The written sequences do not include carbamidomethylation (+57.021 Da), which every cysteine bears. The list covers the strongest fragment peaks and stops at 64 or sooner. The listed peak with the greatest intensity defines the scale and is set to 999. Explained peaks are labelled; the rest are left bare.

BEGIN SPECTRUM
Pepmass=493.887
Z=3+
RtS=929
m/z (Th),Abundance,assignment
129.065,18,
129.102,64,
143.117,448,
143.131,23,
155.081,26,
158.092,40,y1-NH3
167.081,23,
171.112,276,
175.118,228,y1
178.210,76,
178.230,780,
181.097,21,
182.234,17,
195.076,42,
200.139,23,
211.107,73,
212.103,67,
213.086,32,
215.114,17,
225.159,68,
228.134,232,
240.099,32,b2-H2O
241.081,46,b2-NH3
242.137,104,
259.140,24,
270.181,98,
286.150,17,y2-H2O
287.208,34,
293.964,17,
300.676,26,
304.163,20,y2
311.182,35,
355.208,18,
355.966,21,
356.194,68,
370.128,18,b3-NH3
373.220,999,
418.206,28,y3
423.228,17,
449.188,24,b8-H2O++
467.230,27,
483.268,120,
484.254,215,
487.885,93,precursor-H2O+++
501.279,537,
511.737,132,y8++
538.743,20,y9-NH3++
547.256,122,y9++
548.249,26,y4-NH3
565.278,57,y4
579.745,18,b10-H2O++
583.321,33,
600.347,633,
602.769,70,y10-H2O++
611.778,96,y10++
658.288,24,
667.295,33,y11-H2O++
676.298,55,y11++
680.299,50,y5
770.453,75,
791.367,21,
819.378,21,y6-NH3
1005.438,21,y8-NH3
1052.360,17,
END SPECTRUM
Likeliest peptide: QEEAGERDFNER 0.99
Modifications: none
Calculated mass: 1478.6386 Da
Matched intensity: 19%
Bond coverage: 9 of 11
Observed mass: 1478.639 Da
Order taken from the database: G5-R7

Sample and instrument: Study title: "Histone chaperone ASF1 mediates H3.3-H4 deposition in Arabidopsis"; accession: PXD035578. Organism of origin: Arabidopsis thaliana. The sample: strain: Col-0; method: IP-MS, 140 min gradient, Orbitrap. The sample was digested using trypsin. The experiment used HCD for fragmentation.